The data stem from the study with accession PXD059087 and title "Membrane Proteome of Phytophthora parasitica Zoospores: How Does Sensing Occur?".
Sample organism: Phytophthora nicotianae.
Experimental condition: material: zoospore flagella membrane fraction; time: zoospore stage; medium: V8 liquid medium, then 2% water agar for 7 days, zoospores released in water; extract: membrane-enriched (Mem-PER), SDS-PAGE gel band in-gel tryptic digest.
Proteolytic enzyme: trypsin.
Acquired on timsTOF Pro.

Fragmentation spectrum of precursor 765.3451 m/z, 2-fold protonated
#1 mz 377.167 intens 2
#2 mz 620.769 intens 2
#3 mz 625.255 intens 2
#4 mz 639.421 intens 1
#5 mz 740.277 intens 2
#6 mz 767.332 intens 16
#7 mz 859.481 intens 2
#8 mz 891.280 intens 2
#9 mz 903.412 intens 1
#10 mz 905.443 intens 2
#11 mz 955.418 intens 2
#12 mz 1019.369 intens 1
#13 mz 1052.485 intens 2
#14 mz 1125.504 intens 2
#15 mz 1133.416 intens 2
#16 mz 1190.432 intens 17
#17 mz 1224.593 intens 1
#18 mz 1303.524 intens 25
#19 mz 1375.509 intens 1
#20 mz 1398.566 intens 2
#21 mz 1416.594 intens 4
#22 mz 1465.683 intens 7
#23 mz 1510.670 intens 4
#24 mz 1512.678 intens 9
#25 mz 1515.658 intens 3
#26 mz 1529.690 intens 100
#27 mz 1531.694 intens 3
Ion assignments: 377.167 (y3 +DDK) | 625.255 (y5 +M(ox)T) | 740.277 (y6 +D) | 891.280 (y7 +C(triox)) | 1019.369 (y8 +K) | 1133.416 (y9 +N) | 1190.432 (y10 +G) | 1303.524 (y11 +I) | 1416.594 (y12 +L) | 639.421 (b6) | 905.443 (b8 +C(triox)D) | 1052.485 (b9 +M(ox)) | 1398.566 (y12-H2O) | 1529.690 (parent)
Call: ILIGNKC(triox)DM(ox)TDDK (confidence 0.90)
Calculated mass: 1528.6749 Da; Precursor error: +0.5 ppm; Matched intensity: 76%; Bond coverage: 10 of 12; From protein: Ras-related protein Rab-1 (AM587_10017679, W2GLB2); Residues: 120-132; Neutral mass: 1528.676 Da; Stretches of unproven order: D11-K13